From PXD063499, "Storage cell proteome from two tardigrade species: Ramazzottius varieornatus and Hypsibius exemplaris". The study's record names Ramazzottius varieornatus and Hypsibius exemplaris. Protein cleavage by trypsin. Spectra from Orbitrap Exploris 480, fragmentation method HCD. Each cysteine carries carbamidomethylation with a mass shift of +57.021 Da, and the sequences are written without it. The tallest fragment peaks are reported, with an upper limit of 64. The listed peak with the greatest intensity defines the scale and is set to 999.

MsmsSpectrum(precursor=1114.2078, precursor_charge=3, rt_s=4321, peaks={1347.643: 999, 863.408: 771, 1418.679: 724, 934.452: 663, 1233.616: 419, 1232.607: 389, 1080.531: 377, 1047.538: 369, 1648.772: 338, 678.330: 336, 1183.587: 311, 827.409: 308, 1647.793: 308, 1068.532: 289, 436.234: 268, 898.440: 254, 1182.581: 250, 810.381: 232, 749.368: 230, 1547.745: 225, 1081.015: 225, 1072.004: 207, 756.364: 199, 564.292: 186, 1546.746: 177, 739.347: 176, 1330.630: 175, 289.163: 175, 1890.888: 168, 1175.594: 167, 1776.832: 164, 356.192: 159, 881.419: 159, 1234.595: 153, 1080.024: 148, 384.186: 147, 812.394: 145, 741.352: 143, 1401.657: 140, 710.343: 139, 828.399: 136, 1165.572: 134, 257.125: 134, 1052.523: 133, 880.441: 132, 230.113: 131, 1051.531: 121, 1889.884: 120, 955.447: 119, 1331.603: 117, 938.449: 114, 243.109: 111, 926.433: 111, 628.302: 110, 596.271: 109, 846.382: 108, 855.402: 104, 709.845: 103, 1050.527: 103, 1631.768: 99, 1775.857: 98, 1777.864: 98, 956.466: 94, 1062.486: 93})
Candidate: AQGVSANQAAGINPTANGATQAN[+0.9840]GQLANANQFNR
How sure: 95%
Modifications: deamidation on N23 | Monoisotopic mass: 3339.5941 Da | Intensity explained: 84% | Organism: Ramazzottius varieornatus | Measured neutral mass: 3339.602 Da
Interpreted peaks:
1347.64	y_12
863.41	y_7
1418.68	y_13
934.45	y_8
1233.62	y_11 isotope
1232.61	y_11
1080.53	y_21++ isotope
1047.54	y_9
678.33	y_5
1183.59	b_13 isotope
827.41	b_9
1647.79	y_15
1068.53	b_12
436.23	y_3
898.44	b_10
1182.58	b_13
810.38	b_9-NH3
749.37	y_6
1547.75	b_17-H2O
756.36	b_8
564.29	y_4
1546.75	y_14
739.35	b_8-NH3
1330.63	y_12-NH3
289.16	y_2
1890.89	y_18 isotope
1175.59	y_10
1776.83	b_20-H2O
356.19	b_4
881.42	b_10-NH3
1080.02	y_21++
384.19	internal NPTA
1401.66	y_13-NH3
710.34	y_13++ isotope
1165.57	b_13-NH3
257.13	b_3
880.44	b_10-H2O
230.11	internal TQ
1051.53	b_12-NH3
1889.88	y_18
955.45	b_11
938.45	b_11-NH3
243.11	internal NQ
628.30	b_7
846.38	y_7-NH3
709.85	y_13++
1050.53	b_12-H2O
1775.86	y_17
1777.86	b_20-NH3